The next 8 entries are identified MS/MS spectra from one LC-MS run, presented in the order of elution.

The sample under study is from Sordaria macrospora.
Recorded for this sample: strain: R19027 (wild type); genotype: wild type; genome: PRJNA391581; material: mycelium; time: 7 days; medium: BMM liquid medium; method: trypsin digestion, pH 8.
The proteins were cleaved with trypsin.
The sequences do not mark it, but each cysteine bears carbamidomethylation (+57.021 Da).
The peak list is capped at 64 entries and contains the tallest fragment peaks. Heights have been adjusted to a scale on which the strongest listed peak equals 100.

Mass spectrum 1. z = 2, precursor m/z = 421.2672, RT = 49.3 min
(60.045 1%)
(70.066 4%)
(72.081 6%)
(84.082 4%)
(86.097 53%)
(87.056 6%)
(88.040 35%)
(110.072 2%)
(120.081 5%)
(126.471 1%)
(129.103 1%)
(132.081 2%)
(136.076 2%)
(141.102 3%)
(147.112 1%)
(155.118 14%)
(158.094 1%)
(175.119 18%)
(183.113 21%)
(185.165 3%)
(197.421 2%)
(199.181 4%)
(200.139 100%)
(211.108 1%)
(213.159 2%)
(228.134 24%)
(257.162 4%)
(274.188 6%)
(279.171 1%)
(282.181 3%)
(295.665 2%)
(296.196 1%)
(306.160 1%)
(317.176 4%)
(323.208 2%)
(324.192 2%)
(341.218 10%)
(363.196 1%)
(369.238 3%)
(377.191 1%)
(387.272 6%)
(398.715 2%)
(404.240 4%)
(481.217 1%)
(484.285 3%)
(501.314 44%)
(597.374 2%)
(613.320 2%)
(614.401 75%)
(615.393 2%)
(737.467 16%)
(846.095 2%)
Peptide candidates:
#1 NLLNLVR [near certain, 98%]
Modifications: none
Explained peaks:
(60.045 1%) (?)
(70.066 4%) (?)
(72.081 6%) (immonium V)
(84.082 4%) (?)
(86.097 53%) (immonium L/I)
(87.056 6%) (a1)
(88.040 35%) (?)
(110.072 2%) (?)
(120.081 5%) (?)
(126.471 1%) (?)
(129.103 1%) (?)
(132.081 2%) (?)
(136.076 2%) (?)
(141.102 3%) (?)
(147.112 1%) (?)
(155.118 14%) (?)
(158.094 1%) (y1-NH3)
(175.119 18%) (y1)
(183.113 21%) (?)
(185.165 3%) (int(LV-CO))
(197.421 2%) (?)
(199.181 4%) (?)
(200.139 100%) (a2)
(211.108 1%) (b2-NH3)
(213.159 2%) (int(LV))
(228.134 24%) (b2)
(257.162 4%) (y2-NH3)
(274.188 6%) (y2)
(279.171 1%) (?)
(282.181 3%) (?)
(295.665 2%) (?)
(296.196 1%) (?)
(306.160 1%) (?)
(317.176 4%) (?)
(323.208 2%) (b3-H2O)
(324.192 2%) (b3-NH3)
(341.218 10%) (b3)
(363.196 1%) (?)
(369.238 3%) (?)
(377.191 1%) (?)
(387.272 6%) (y3)
(398.715 2%) (?)
(404.240 4%) (?)
(481.217 1%) (?)
(484.285 3%) (y4-NH3)
(501.314 44%) (y4)
(597.374 2%) (y5-NH3)
(613.320 2%) (?)
(614.401 75%) (y5)
(615.393 2%) (?)
(737.467 16%) (?)
(846.095 2%) (?)

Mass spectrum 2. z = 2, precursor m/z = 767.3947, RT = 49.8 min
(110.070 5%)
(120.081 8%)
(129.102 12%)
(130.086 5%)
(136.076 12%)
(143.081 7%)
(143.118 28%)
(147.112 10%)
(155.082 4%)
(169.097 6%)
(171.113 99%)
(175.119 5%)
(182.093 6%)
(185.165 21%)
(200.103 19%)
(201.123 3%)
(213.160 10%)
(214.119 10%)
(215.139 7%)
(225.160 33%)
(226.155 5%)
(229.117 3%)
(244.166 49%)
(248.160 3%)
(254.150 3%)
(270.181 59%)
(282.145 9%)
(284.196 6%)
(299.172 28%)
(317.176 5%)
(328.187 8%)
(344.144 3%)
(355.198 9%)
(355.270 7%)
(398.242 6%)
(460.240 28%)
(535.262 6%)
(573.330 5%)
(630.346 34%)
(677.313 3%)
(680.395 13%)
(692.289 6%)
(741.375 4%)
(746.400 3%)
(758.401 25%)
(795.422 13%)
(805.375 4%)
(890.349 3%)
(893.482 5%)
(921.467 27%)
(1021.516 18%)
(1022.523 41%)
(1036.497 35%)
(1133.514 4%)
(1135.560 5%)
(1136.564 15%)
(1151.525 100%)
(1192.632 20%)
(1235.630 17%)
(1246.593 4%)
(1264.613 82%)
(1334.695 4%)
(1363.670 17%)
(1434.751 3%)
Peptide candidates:
#1 VAVLDDYQGISEPK [near certain, 99%]
Modifications: none
Explained peaks:
(110.070 5%) (?)
(120.081 8%) (?)
(129.102 12%) (y1-H2O)
(130.086 5%) (y1-NH3)
(136.076 12%) (immonium Y)
(143.081 7%) (?)
(143.118 28%) (a2)
(147.112 10%) (y1)
(155.082 4%) (?)
(169.097 6%) (?)
(171.113 99%) (b2)
(175.119 5%) (?)
(182.093 6%) (?)
(185.165 21%) (int(VL-CO))
(200.103 19%) (?)
(201.123 3%) (int(IS))
(213.160 10%) (int(VL))
(214.119 10%) (?)
(215.139 7%) (?)
(225.160 33%) (?)
(226.155 5%) (y2-H2O)
(229.117 3%) (int(LD))
(244.166 49%) (y2)
(248.160 3%) (?)
(254.150 3%) (?)
(270.181 59%) (b3)
(282.145 9%) (?)
(284.196 6%) (int(AVL))
(299.172 28%) (int(QGI))
(317.176 5%) (?)
(328.187 8%) (int(VLD))
(344.144 3%) (int(LDD))
(355.198 9%) (y3-H2O)
(355.270 7%) (?)
(398.242 6%) (?)
(460.240 28%) (y4)
(535.262 6%) (?)
(573.330 5%) (y5)
(630.346 34%) (y6)
(677.313 3%) (?)
(680.395 13%) (?)
(692.289 6%) (?)
(741.375 4%) (y7-NH3)
(746.400 3%) (?)
(758.401 25%) (y7)
(795.422 13%) (?)
(805.375 4%) (?)
(890.349 3%) (?)
(893.482 5%) (?)
(921.467 27%) (y8)
(1021.516 18%) (?)
(1022.523 41%) (?)
(1036.497 35%) (y9)
(1133.514 4%) (y10-H2O)
(1135.560 5%) (?)
(1136.564 15%) (?)
(1151.525 100%) (y10)
(1192.632 20%) (?)
(1235.630 17%) (?)
(1246.593 4%) (y11-H2O)
(1264.613 82%) (y11)
(1334.695 4%) (?)
(1363.670 17%) (y12)
(1434.751 3%) (?)

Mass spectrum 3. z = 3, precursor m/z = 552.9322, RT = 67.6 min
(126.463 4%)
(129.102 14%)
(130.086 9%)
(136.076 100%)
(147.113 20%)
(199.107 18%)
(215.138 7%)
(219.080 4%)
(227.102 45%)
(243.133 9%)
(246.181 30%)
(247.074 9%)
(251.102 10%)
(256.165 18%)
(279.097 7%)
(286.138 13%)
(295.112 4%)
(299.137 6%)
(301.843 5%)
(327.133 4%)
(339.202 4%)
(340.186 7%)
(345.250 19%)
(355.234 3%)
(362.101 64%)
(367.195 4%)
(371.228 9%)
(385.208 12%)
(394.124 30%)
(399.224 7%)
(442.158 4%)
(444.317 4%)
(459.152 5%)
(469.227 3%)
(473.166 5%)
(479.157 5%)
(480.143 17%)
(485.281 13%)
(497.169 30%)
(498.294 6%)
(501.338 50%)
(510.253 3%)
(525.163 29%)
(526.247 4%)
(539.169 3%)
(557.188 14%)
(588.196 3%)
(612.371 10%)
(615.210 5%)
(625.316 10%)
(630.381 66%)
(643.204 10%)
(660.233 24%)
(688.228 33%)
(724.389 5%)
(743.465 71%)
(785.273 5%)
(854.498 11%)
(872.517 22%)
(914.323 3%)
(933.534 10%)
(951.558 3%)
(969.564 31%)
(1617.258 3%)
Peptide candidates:
#1 MDDYYPELEGVVVK [near certain, 99%]
Modifications: none
Explained peaks:
(126.463 4%) (?)
(129.102 14%) (y1-H2O)
(130.086 9%) (y1-NH3)
(136.076 100%) (immonium Y)
(147.113 20%) (y1)
(199.107 18%) (int(PE-CO))
(215.138 7%) (int(EL-CO))
(219.080 4%) (a2)
(227.102 45%) (int(PE))
(243.133 9%) (int(EL))
(246.181 30%) (y2)
(247.074 9%) (b2)
(251.102 10%) (int(DY-CO))
(256.165 18%) (int(GVV))
(279.097 7%) (int(DY))
(286.138 13%) (int(EGV))
(295.112 4%) (?)
(299.137 6%) (int(YY-CO))
(301.843 5%) (?)
(327.133 4%) (int(YY))
(339.202 4%) (?)
(340.186 7%) (int(PEL))
(345.250 19%) (y3)
(355.234 3%) (int(GVVV))
(362.101 64%) (b3)
(367.195 4%) (?)
(371.228 9%) (?)
(385.208 12%) (int(EGVV))
(394.124 30%) (int(DDY))
(399.224 7%) (int(LEGV))
(442.158 4%) (int(DYY))
(444.317 4%) (y4)
(459.152 5%) (?)
(469.227 3%) (int(PELE))
(473.166 5%) (?)
(479.157 5%) (?)
(480.143 17%) (?)
(485.281 13%) (y9^2)
(497.169 30%) (a4)
(498.294 6%) (?)
(501.338 50%) (y5)
(510.253 3%) (?)
(525.163 29%) (b4)
(526.247 4%) (int(PELEG))
(539.169 3%) (?)
(557.188 14%) (int(DDYY))
(588.196 3%) (?)
(612.371 10%) (y6-H2O)
(615.210 5%) (?)
(625.316 10%) (int(PELEGV))
(630.381 66%) (y6)
(643.204 10%) (?)
(660.233 24%) (a5)
(688.228 33%) (b5)
(724.389 5%) (?)
(743.465 71%) (y7)
(785.273 5%) (b6)
(854.498 11%) (y8-H2O)
(872.517 22%) (?)
(914.323 3%) (b7)
(933.534 10%) (?)
(951.558 3%) (y9-H2O)
(969.564 31%) (y9)
(1617.258 3%) (?)

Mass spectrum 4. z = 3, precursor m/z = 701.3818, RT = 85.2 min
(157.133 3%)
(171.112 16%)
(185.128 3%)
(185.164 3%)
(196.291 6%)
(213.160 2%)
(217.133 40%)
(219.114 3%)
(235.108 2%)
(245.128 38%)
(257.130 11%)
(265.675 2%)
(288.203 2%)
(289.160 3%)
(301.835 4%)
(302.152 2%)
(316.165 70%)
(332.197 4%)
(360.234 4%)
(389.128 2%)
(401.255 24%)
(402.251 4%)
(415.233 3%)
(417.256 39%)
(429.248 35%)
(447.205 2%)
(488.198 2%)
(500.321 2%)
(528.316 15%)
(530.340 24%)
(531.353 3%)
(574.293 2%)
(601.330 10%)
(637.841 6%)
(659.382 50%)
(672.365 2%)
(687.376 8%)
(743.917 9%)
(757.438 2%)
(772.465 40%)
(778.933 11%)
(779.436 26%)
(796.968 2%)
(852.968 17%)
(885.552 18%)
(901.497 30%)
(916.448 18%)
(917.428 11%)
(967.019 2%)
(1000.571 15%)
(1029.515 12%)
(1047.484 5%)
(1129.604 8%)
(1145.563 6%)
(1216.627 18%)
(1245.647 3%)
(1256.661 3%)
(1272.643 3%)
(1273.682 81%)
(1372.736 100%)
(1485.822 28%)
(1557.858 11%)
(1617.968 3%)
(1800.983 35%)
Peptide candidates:
#1 GLMPFAIVGSEDIIEIGGRK [near certain, 99%]
Modifications: none
Explained peaks:
(157.133 3%) (int(AI-CO))
(171.112 16%) (b2)
(185.128 3%) (int(AI))
(185.164 3%) (int(IV-CO))
(196.291 6%) (?)
(213.160 2%) (int(IV))
(217.133 40%) (int(PF-CO))
(219.114 3%) (int(FA))
(235.108 2%) (?)
(245.128 38%) (int(PF))
(257.130 11%) (?)
(265.675 2%) (y5^2)
(288.203 2%) (?)
(289.160 3%) (?)
(301.835 4%) (?)
(302.152 2%) (b3)
(316.165 70%) (int(PFA))
(332.197 4%) (int(FAI))
(360.234 4%) (y3)
(389.128 2%) (int(GSED))
(401.255 24%) (?)
(402.251 4%) (?)
(415.233 3%) (?)
(417.256 39%) (y4)
(429.248 35%) (int(PFAI))
(447.205 2%) (int(MPFA))
(488.198 2%) (?)
(500.321 2%) (?)
(528.316 15%) (int(PFAIV))
(530.340 24%) (y5)
(531.353 3%) (?)
(574.293 2%) (?)
(601.330 10%) (?)
(637.841 6%) (?)
(659.382 50%) (y6)
(672.365 2%) (?)
(687.376 8%) (?)
(743.917 9%) (?)
(757.438 2%) (?)
(772.465 40%) (y7)
(778.933 11%) (y15^2)
(779.436 26%) (?)
(796.968 2%) (?)
(852.968 17%) (?)
(885.552 18%) (y8)
(901.497 30%) (?)
(916.448 18%) (?)
(917.428 11%) (?)
(967.019 2%) (?)
(1000.571 15%) (y9)
(1029.515 12%) (?)
(1047.484 5%) (?)
(1129.604 8%) (?)
(1145.563 6%) (?)
(1216.627 18%) (?)
(1245.647 3%) (?)
(1256.661 3%) (?)
(1272.643 3%) (?)
(1273.682 81%) (y12)
(1372.736 100%) (y13)
(1485.822 28%) (y14)
(1557.858 11%) (?)
(1617.968 3%) (?)
(1800.983 35%) (y17)

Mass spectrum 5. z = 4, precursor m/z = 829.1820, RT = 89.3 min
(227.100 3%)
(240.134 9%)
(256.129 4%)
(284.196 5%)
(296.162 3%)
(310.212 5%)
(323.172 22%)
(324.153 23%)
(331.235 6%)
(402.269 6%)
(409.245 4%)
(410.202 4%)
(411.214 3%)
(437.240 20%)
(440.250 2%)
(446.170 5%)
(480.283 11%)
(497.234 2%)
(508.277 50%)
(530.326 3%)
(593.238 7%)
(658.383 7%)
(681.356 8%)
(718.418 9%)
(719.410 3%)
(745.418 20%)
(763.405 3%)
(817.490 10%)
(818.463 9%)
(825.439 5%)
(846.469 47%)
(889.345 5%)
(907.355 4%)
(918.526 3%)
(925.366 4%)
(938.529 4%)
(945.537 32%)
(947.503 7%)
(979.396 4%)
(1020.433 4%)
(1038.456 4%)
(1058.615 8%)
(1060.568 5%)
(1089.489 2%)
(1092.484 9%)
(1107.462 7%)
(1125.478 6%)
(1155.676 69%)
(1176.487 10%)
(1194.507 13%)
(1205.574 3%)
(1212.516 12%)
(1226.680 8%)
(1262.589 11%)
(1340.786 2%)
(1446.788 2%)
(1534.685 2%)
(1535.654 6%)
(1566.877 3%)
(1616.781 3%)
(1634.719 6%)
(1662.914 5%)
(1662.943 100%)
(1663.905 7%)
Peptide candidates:
#1 SGGPM[+15.9949]FGSTSLSSPAATVPPELAPLVTSQQAIAK [very likely, 90%]
Modifications: oxidation on M5
Explained peaks:
(227.100 3%) (?)
(240.134 9%) (int(PAA))
(256.129 4%) (int(SPA))
(284.196 5%) (?)
(296.162 3%) (?)
(310.212 5%) (int(PLV))
(323.172 22%) (?)
(324.153 23%) (int(PPE))
(331.235 6%) (y3)
(402.269 6%) (y4)
(409.245 4%) (?)
(410.202 4%) (?)
(411.214 3%) (?)
(437.240 20%) (int(PPEL))
(440.250 2%) (int(PAATV))
(446.170 5%) (b5)
(480.283 11%) (?)
(497.234 2%) (?)
(508.277 50%) (int(PPELA))
(530.326 3%) (y5)
(593.238 7%) (b6)
(658.383 7%) (y6)
(681.356 8%) (?)
(718.418 9%) (?)
(719.410 3%) (?)
(745.418 20%) (y7)
(763.405 3%) (?)
(817.490 10%) (?)
(818.463 9%) (?)
(825.439 5%) (?)
(846.469 47%) (y8)
(889.345 5%) (?)
(907.355 4%) (b10-H2O)
(918.526 3%) (?)
(925.366 4%) (b10)
(938.529 4%) (?)
(945.537 32%) (y9)
(947.503 7%) (?)
(979.396 4%) (?)
(1020.433 4%) (b11-H2O)
(1038.456 4%) (b11)
(1058.615 8%) (y10)
(1060.568 5%) (?)
(1089.489 2%) (?)
(1092.484 9%) (?)
(1107.462 7%) (b12-H2O)
(1125.478 6%) (b12)
(1155.676 69%) (y11)
(1176.487 10%) (?)
(1194.507 13%) (b13-H2O)
(1205.574 3%) (?)
(1212.516 12%) (b13)
(1226.680 8%) (?)
(1262.589 11%) (?)
(1340.786 2%) (?)
(1446.788 2%) (?)
(1534.685 2%) (b17-H2O)
(1535.654 6%) (?)
(1566.877 3%) (?)
(1616.781 3%) (?)
(1634.719 6%) (?)
(1662.914 5%) (?)
(1662.943 100%) (y16)
(1663.905 7%) (?)

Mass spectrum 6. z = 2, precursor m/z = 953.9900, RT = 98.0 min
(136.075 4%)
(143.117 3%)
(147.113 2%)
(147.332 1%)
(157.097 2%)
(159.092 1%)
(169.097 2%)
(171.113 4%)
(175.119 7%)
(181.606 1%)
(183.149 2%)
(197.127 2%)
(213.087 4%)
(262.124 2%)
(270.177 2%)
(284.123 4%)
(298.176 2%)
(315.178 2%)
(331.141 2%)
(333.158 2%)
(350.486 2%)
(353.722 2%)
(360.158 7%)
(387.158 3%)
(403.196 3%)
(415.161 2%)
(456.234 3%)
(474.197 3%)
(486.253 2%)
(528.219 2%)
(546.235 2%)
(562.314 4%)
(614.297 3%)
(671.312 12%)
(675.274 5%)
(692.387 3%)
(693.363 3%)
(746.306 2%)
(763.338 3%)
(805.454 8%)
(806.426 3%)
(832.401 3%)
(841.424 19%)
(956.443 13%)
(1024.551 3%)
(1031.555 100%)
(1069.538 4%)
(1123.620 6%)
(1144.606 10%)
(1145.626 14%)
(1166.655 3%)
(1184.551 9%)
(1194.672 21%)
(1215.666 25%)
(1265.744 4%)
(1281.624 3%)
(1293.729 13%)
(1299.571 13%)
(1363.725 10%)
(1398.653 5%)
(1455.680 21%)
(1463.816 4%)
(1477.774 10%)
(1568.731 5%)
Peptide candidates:
#1 APDFNFAIPELPYISGR [very likely, 90%]
Modifications: none
Explained peaks:
(136.075 4%) (immonium Y)
(143.117 3%) (?)
(147.113 2%) (?)
(147.332 1%) (?)
(157.097 2%) (?)
(159.092 1%) (?)
(169.097 2%) (b2)
(171.113 4%) (?)
(175.119 7%) (y1)
(181.606 1%) (?)
(183.149 2%) (?)
(197.127 2%) (?)
(213.087 4%) (?)
(262.124 2%) (?)
(270.177 2%) (?)
(284.123 4%) (b3)
(298.176 2%) (?)
(315.178 2%) (?)
(331.141 2%) (?)
(333.158 2%) (?)
(350.486 2%) (?)
(353.722 2%) (?)
(360.158 7%) (?)
(387.158 3%) (?)
(403.196 3%) (?)
(415.161 2%) (?)
(456.234 3%) (?)
(474.197 3%) (int(PDFN))
(486.253 2%) (?)
(528.219 2%) (?)
(546.235 2%) (?)
(562.314 4%) (?)
(614.297 3%) (?)
(671.312 12%) (?)
(675.274 5%) (b6-NH3)
(692.387 3%) (?)
(693.363 3%) (?)
(746.306 2%) (b7-NH3)
(763.338 3%) (b7)
(805.454 8%) (y7)
(806.426 3%) (?)
(832.401 3%) (?)
(841.424 19%) (?)
(956.443 13%) (b9-NH3)
(1024.551 3%) (?)
(1031.555 100%) (y9)
(1069.538 4%) (?)
(1123.620 6%) (?)
(1144.606 10%) (?)
(1145.626 14%) (?)
(1166.655 3%) (?)
(1184.551 9%) (?)
(1194.672 21%) (?)
(1215.666 25%) (y11)
(1265.744 4%) (?)
(1281.624 3%) (?)
(1293.729 13%) (?)
(1299.571 13%) (?)
(1363.725 10%) (?)
(1398.653 5%) (?)
(1455.680 21%) (?)
(1463.816 4%) (?)
(1477.774 10%) (?)
(1568.731 5%) (?)

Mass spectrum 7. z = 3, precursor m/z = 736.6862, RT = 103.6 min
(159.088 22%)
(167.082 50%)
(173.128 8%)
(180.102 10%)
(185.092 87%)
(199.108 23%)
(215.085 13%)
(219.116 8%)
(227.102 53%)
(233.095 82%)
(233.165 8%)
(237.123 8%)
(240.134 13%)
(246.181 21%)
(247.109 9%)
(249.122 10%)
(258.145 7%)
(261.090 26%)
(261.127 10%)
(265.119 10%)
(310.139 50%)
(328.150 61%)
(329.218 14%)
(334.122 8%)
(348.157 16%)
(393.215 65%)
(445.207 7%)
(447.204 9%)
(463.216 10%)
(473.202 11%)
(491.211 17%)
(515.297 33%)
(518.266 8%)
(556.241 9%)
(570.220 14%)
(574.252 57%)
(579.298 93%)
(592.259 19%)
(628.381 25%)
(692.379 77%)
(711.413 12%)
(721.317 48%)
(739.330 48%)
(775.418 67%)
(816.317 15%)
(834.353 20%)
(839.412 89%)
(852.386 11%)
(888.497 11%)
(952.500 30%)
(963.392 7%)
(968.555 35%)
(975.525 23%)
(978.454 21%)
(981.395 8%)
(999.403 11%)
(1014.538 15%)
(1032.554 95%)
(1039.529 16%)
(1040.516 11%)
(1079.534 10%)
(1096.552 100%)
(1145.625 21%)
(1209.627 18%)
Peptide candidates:
#1 EMPETYTFLGSLM[+15.9949]LWM[+15.9949]VK [near certain, 99%]
Modifications: oxidation on M13 and oxidation on M16
Explained peaks:
(159.088 22%) (?)
(167.082 50%) (?)
(173.128 8%) (?)
(180.102 10%) (?)
(185.092 87%) (?)
(199.108 23%) (?)
(215.085 13%) (?)
(219.116 8%) (?)
(227.102 53%) (?)
(233.095 82%) (a2)
(233.165 8%) (?)
(237.123 8%) (?)
(240.134 13%) (int(LGS-H2O))
(246.181 21%) (y2)
(247.109 9%) (?)
(249.122 10%) (?)
(258.145 7%) (int(LGS))
(261.090 26%) (b2)
(261.127 10%) (?)
(265.119 10%) (?)
(310.139 50%) (int(PET-H2O))
(328.150 61%) (int(PET))
(329.218 14%) (y3-CH4SO)
(334.122 8%) (?)
(348.157 16%) (int(SLM[+15.9949]))
(393.215 65%) (y3)
(445.207 7%) (?)
(447.204 9%) (int(M[+15.9949]LW))
(463.216 10%) (?)
(473.202 11%) (?)
(491.211 17%) (int(PETY))
(515.297 33%) (y4-CH4SO)
(518.266 8%) (?)
(556.241 9%) (?)
(570.220 14%) (b5-H2O)
(574.252 57%) (?)
(579.298 93%) (y4)
(592.259 19%) (int(PETYT))
(628.381 25%) (y5-CH4SO)
(692.379 77%) (y5)
(711.413 12%) (?)
(721.317 48%) (?)
(739.330 48%) (int(PETYTF))
(775.418 67%) (y6-CH4SO)
(816.317 15%) (?)
(834.353 20%) (?)
(839.412 89%) (y6)
(852.386 11%) (?)
(888.497 11%) (y7-CH4SO)
(952.500 30%) (y7)
(963.392 7%) (?)
(968.555 35%) (?)
(975.525 23%) (?)
(978.454 21%) (?)
(981.395 8%) (b8-H2O)
(999.403 11%) (b8)
(1014.538 15%) (?)
(1032.554 95%) (y9-CH4SO)
(1039.529 16%) (y8)
(1040.516 11%) (?)
(1079.534 10%) (y9-NH3)
(1096.552 100%) (y9)
(1145.625 21%) (?)
(1209.627 18%) (y10)

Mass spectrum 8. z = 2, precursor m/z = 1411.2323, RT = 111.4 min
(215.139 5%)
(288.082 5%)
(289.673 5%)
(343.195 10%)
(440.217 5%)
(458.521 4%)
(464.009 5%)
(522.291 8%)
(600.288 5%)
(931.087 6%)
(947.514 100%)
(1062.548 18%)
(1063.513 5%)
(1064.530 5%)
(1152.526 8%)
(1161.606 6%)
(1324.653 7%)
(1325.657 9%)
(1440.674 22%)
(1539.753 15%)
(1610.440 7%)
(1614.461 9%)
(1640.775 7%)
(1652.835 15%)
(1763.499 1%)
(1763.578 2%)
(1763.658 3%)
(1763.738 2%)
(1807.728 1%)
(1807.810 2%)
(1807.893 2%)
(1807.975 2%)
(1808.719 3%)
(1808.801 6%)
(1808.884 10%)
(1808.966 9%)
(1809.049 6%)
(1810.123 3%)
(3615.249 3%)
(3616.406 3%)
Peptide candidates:
#1 TLQAGEVESVGVIVDYVDPNLTDFIK [very likely, 90%]
Modifications: none
Explained peaks:
(215.139 5%) (b2)
(288.082 5%) (?)
(289.673 5%) (?)
(343.195 10%) (b3)
(440.217 5%) (?)
(458.521 4%) (?)
(464.009 5%) (?)
(522.291 8%) (y4)
(600.288 5%) (b6)
(931.087 6%) (?)
(947.514 100%) (y8)
(1062.548 18%) (y9)
(1063.513 5%) (?)
(1064.530 5%) (?)
(1152.526 8%) (?)
(1161.606 6%) (y10)
(1324.653 7%) (y11)
(1325.657 9%) (y11 M+1)
(1440.674 22%) (?)
(1539.753 15%) (?)
(1610.440 7%) (?)
(1614.461 9%) (?)
(1640.775 7%) (?)
(1652.835 15%) (?)
(1763.499 1%) (?)
(1763.578 2%) (?)
(1763.658 3%) (?)
(1763.738 2%) (?)
(1807.728 1%) (?)
(1807.810 2%) (?)
(1807.893 2%) (?)
(1807.975 2%) (y16)
(1808.719 3%) (?)
(1808.801 6%) (?)
(1808.884 10%) (?)
(1808.966 9%) (?)
(1809.049 6%) (?)
(1810.123 3%) (?)
(3615.249 3%) (?)
(3616.406 3%) (?)